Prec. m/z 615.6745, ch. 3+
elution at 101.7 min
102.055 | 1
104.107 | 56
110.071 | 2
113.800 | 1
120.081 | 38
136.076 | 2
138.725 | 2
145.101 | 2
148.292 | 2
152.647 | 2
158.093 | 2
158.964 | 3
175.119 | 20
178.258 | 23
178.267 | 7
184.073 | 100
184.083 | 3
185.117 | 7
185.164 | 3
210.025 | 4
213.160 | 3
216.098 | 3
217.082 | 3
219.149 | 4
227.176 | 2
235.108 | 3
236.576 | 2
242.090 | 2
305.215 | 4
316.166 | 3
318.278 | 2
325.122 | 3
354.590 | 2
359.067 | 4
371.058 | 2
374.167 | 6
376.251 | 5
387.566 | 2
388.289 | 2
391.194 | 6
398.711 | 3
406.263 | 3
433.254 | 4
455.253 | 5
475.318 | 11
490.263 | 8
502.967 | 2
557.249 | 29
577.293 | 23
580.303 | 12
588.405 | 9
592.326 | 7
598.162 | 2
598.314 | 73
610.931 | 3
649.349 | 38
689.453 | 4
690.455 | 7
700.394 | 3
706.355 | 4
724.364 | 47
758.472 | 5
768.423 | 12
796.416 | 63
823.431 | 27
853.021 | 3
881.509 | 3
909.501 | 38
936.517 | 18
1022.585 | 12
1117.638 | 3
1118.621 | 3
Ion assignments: y1 +R = 175.119 | y3 +TD = 391.194 | y4 +V = 490.263 | y5 +S = 577.293 | y6 +F = 724.364 | y7 +V = 823.431 | y8 +L = 936.517 | b1 +[+304.2071]-T = 406.263 | b3 +GE = 592.326 | b4 +G = 649.349 | b5 +F = 796.416 | b6 +L = 909.501 | b7 +L = 1022.585 | y1-NH3 = 158.093 | y3-NH3 = 374.167 | y6-H2O = 706.355 | a5 = 768.423 | a6 = 881.509 | internal-LV-CO = 185.164 | internal-LV = 213.160 | internal-TD = 217.082 | internal-LL = 227.176 | internal-FS = 235.108 | immonium E = 102.055 | immonium F = 120.081 | intact tag = 305.215
Putative peptide: [+304.2071]-TGEGFLLVFSVTDR (very strong)
Modifications: a TMTpro tag on the N-terminus
Molecular formula: C78[13C]7H134N18[15N]2O25
Error: +0.7 ppm
Cleavages seen: 11 of 13
From protein: Ras-related protein R-Ras2 (Rras2, P62071)
Position in protein: 85-98
Observed mass: 1844.002 Da

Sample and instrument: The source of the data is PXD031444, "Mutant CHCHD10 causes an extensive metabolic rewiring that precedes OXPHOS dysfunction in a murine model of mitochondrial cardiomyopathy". Organism of origin: Mus musculus. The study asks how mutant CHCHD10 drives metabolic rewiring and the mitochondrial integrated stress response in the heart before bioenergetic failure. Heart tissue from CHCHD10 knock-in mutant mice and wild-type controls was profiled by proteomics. The sample: material: heart. Protease: trypsin. The fragmentation method was HCD, and the measurements were made on Orbitrap Fusion Lumos.